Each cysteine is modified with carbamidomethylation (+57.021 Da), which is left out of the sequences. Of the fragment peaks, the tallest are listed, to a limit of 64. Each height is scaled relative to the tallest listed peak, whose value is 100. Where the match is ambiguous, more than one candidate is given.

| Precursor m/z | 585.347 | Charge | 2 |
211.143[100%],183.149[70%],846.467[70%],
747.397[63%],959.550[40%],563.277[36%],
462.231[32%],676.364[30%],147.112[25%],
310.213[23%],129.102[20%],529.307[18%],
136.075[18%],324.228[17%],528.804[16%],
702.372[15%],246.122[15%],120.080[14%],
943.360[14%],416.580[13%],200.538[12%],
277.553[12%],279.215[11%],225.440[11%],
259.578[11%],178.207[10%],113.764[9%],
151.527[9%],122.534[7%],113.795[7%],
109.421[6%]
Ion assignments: {"b2": 211.143, "a2": 183.149, "y9": 846.467, "y8": 747.397, "y10": 959.550, "y6": 563.277, "y5": 462.231, "y7": 676.364, "y1": 147.112, "int. PIV": 310.213, "y1-H2O": 129.102, "y11++ 13C": 529.307, "b3": 324.228, "y11++": 528.804}
First choice: LPIVALTGSNGK (prob. 99%)
Mods: none | Theoretical neutral mass: 1168.6816 Da | Bond coverage: 8 of 11 | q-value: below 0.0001 | Source protein: UDP-N-acetylmuramoyl-tripeptide--D-alanyl-D-alanine ligase (murF, A5FJN0) | Protein positions: 90-101 | Species: Flavobacterium johnsoniae | Neutral mass: 1168.679 Da

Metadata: The material is from Flavobacterium johnsoniae UW101. Experimental condition: strain: UW101; extract: SDS-PAGE gel bands, trypsin digest. The proteins were cleaved with trypsin. Instrument = Orbitrap Fusion Lumos.